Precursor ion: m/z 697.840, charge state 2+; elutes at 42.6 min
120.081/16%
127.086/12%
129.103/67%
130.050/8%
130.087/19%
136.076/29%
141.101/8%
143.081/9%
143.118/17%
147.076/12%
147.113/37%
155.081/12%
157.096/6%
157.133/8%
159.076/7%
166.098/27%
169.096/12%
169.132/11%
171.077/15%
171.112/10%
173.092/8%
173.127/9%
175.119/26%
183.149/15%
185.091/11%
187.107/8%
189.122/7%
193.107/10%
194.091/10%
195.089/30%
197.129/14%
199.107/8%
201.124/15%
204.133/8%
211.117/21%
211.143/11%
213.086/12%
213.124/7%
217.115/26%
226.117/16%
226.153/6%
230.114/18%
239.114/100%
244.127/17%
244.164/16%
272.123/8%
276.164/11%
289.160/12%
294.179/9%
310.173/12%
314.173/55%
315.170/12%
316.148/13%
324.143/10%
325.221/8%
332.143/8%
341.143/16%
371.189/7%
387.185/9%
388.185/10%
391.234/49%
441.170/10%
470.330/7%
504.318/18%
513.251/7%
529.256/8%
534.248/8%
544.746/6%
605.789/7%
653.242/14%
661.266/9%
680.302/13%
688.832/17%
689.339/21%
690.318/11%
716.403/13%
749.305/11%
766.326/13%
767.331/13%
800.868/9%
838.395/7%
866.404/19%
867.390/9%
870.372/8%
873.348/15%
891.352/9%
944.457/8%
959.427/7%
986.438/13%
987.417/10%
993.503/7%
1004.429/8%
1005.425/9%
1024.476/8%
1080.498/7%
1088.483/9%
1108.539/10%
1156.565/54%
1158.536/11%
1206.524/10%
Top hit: HTPDNNPDIPFK
Conf.: high
PTMs: none
Theoretical neutral mass: 1393.6626 Da
Cleavages seen: 6 of 11
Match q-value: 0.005
Order taken from the database: H1-T2, P3-N6, P7-D8
Annotation: 120.081 immonium F; 129.103 y1-H2O; 130.087 y1-NH3; 147.113 y1; 211.117 a2; 239.114 b2; 294.179 y2; 391.234 y3; 441.170 internal PDNN; 504.318 y4; 661.266 b6-H2O; 688.832 precursor-H2O++; 689.339 precursor-H2O++ 13C; 716.403 y6; 873.348 b8-H2O; 891.352 b8; 986.438 b9-H2O; 987.417 b9-NH3; 1156.565 y10

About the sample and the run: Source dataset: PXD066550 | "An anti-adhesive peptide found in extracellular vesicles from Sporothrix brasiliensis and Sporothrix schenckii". Species sampled: Sporothrix sp. Proteins were subjected to digestion with trypsin. Which instrument and fragmentation? Orbitrap Exploris 480 and HCD.